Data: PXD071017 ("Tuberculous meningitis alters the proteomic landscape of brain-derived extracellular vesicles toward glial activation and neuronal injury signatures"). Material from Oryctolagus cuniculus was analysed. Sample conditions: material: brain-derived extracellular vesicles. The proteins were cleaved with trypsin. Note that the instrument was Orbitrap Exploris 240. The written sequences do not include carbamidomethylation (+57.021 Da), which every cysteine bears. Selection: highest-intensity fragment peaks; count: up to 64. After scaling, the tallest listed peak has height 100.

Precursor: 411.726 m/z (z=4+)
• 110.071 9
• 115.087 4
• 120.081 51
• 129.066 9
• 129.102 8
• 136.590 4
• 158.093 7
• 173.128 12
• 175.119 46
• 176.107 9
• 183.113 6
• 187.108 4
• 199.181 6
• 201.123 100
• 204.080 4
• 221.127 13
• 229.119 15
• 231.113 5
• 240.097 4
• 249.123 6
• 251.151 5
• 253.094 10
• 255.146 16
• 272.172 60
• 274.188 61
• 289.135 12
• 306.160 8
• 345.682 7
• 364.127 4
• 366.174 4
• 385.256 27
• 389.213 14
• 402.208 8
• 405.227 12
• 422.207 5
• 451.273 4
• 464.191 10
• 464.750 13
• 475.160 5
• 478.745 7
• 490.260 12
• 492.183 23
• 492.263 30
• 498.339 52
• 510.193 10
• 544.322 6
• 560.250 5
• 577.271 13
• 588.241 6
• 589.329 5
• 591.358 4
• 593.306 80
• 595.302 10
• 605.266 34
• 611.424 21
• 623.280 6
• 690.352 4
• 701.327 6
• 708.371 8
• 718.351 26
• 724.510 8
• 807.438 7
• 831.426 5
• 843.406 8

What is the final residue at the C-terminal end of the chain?
Arginine, R.

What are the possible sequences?
FTVDKDHLVVTDVR
Probability: 99%
Not ruled out: none found

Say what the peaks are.
| m/z | ion |
|---|---|
| 110.071 | immonium H |
| 120.081 | immonium F |
| 158.093 | y1-NH3 |
| 175.119 | y1 |
| 221.127 | a2 |
| 231.113 | b2-H2O |
| 249.123 | b2 |
| 274.188 | y2 |
| 366.174 | int(DHL) |
| 389.213 | y3 |
| 422.207 | b7++ |
| 478.745 | b8++ |
| 490.260 | y4 |
| 589.329 | y5 |
| 843.406 | b7 |
Looks chimeric with: EQDHIIIIPR/3 at m/z 411.90, with y2 272.172, y3 385.256, y4 498.339, b4 510.193, y5 611.424, b5 623.280, y6 724.510